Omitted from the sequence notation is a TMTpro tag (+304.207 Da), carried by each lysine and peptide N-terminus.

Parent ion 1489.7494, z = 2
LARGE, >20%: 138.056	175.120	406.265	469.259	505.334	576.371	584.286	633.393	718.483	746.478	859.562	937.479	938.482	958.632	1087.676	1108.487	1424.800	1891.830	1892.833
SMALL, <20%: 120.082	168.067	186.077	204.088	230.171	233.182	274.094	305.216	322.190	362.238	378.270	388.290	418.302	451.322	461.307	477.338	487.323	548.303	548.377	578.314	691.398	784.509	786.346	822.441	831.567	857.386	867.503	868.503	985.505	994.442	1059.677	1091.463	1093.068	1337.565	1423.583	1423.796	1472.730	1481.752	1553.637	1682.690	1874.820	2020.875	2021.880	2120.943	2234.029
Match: TVAGIIVEPIQSEGGDNHASDDFFR
Confidence in the match: high
Formula: C124[13C]7H201N33[15N]2O44; Calculated monoisotopic mass: 2977.4742 Da; Precursor error: +3.4 ppm; Bonds covered: 18 of 24; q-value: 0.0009; Source protein: 4-aminobutyrate aminotransferase, mitochondrial (Abat, P61922); Taxon: Mus musculus; Precursor neutral mass: 2977.484 Da
Fragment matches: y1 at 175.120, y2 at 322.190, y3 at 469.259, y4 at 584.286, y6 at 786.346, y7 at 857.386, y8 at 994.442, y9 at 1108.487, y12 at 1337.565, y14 at 1553.637, y17 at 1891.830, y18 at 2020.875, b1 at 406.265, b2 at 505.334, b3 at 576.371, b4 at 633.393, b5 at 746.478, b6 at 859.562, b7 at 958.632, b8 at 1087.676, y9-NH3 at 1091.463, y17-NH3 at 1874.820, b2-H2O at 487.323, a1 at 378.270, a2 at 477.338, a3 at 548.377, a5 at 718.483, a6 at 831.567, a8 at 1059.677, imm(F) at 120.082, intact tag at 305.216, y17 13C at 1892.833

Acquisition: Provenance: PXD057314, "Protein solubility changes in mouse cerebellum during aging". The biological material was derived from Mus musculus. Sample details: run type: fraction series; material: cerebellum; fraction: 64. Digestion enzyme: trypsin. Spectra were acquired by HCD fragmentation; the instrument was Orbitrap Exploris 480.